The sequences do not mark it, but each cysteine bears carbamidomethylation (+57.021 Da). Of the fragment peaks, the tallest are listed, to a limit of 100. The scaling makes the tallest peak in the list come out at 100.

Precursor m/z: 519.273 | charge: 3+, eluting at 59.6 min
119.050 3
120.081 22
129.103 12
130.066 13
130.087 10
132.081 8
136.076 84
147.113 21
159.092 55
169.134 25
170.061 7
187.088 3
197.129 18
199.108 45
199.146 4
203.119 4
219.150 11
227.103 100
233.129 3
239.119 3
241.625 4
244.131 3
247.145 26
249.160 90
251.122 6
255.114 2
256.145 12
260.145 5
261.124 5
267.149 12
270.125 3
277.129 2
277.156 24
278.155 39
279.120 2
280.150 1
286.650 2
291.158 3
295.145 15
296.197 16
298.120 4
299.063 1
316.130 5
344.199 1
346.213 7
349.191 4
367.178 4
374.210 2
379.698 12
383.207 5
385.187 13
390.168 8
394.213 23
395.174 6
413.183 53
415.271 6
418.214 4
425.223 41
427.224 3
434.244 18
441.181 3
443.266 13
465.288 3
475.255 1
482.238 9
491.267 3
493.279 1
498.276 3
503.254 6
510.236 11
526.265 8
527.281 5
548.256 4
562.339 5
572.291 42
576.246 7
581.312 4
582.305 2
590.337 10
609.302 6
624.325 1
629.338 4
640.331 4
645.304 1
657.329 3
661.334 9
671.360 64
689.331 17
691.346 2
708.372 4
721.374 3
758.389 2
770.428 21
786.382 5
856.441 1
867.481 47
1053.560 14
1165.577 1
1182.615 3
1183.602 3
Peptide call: IYPEWPVVFFMK
Assignment confidence: almost certain, 99%
Also possible: none close
Modified residues: none; Elemental formula: C80H110N14O16S; Calculated monoisotopic mass: 1554.7945 Da; Bond coverage: 10 of 11
Explained peaks: 120.08 = imm. F, 129.10 = y1-H2O, 130.09 = y1-NH3, 136.08 = imm. Y, 147.11 = y1, 159.09 = imm. W, 169.13 = int(PV-CO), 197.13 = int(PV), 199.11 = int(PE-CO), 199.15 = int(VV), 219.15 = int(VF-CO), 227.10 = int(PE), 247.15 = int(VF), 249.16 = a2, 260.15 = y2-H2O, 261.12 = y2-NH3, 267.15 = int(FF-CO), 277.16 = b2, 278.16 = y2, 286.65 = y4++, 295.15 = int(FF), 296.20 = int(PVV), 298.12 = int(EW-H2O), 316.13 = int(EW), 346.21 = a3, 374.21 = b3, 383.21 = int(WPV), 390.17 = int(YPE), 394.21 = int(VFF), 395.17 = int(PEW-H2O), 413.18 = int(PEW), 425.22 = y3, 427.22 = y10+++, 434.24 = y7++, 443.27 = int(PVVF), 475.26 = a4, 493.28 = int(VVFF), 503.25 = b4, 510.24 = int(PEWP), 527.28 = y8++, 572.29 = y4, 576.25 = int(YPEW), 590.34 = int(PVVFF), 609.30 = int(PEWPV), 640.33 = y10++, 661.33 = a5, 671.36 = y5, 689.33 = b5, 708.37 = int(PEWPVV), 721.37 = int(PVVFFM), 758.39 = a6, 770.43 = y6, 786.38 = b6, 867.48 = y7, 1053.56 = y8, 1165.58 = y9-NH3, 1182.62 = y9

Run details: The sample originates from Homo sapiens. Protease for the digest: trypsin. Method used for fragmentation: HCD.